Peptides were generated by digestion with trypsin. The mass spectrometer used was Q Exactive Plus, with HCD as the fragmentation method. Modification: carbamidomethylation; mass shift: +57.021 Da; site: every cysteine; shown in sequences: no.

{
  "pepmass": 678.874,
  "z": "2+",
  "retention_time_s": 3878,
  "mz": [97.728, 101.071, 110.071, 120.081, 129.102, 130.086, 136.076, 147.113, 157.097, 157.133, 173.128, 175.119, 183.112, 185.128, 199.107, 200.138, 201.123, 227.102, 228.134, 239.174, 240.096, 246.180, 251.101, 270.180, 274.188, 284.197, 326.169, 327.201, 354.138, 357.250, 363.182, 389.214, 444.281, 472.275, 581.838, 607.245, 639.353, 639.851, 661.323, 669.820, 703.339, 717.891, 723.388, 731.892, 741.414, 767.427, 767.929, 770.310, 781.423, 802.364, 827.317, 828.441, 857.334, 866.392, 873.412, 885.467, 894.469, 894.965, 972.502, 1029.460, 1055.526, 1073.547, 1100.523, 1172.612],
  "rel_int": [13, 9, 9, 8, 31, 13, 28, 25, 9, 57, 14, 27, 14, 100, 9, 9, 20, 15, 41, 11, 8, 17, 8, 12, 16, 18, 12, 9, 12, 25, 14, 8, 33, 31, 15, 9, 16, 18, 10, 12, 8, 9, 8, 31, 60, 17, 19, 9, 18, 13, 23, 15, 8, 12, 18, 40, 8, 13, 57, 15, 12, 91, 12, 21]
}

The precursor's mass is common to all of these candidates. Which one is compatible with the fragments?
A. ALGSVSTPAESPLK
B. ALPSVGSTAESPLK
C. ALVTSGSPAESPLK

It is C, ALVTSGSPAESPLK.

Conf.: 99%
Peak labels: y1-H2O 129.102; y1-NH3 130.086; y1 147.113; a2 157.133; internal VT-CO 173.128; internal VT-H2O 183.112; b2 185.128; internal VT 201.123; b3 284.197; y3 357.250; y4 444.281; b5 472.275; y7 741.414; y8 828.441; y9 885.467; y10 972.502; y11 1073.547; y12 1172.612